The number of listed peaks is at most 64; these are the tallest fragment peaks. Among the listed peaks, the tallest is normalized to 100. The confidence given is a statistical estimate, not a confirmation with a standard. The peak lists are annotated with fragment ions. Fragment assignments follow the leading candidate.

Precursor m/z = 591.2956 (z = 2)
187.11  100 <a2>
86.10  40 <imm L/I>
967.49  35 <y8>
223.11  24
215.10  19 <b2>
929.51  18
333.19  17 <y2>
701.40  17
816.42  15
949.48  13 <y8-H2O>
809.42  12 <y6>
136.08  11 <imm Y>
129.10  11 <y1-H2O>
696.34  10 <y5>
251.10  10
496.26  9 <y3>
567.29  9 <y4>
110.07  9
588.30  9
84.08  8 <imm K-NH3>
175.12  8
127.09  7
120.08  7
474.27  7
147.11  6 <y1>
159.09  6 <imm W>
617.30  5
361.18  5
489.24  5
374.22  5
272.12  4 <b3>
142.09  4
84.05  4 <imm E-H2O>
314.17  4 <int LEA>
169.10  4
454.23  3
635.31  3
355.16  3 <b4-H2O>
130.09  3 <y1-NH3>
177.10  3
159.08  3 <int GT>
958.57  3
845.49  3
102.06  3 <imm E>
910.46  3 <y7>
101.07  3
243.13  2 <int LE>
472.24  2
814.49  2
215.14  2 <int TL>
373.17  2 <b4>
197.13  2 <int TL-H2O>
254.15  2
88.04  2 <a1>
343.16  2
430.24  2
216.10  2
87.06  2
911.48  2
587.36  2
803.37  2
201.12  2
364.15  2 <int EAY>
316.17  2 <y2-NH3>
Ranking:
  DVGTLEAYWK (secure)
Molecular formula: C55H80N12O17
Precursor error: +0.2 ppm
Bond coverage: 8 of 9
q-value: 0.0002
Taxon: Enterobacter cloacae
Order not shown by the fragments: D1-V2

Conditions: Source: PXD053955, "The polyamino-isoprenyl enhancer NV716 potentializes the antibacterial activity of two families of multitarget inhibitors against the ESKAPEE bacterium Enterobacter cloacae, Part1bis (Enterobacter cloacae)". The sample comes from Enterobacter cloacae. Recorded for this sample: strain: ATCC 23355; material: cell lysate; extract: streptavidin enrichment of click-labelled proteins. Digestion enzyme: trypsin. Which instrument? Q Exactive Plus. Fragment m/z values are singly charged equivalents where a charge could be assigned, and as recorded otherwise.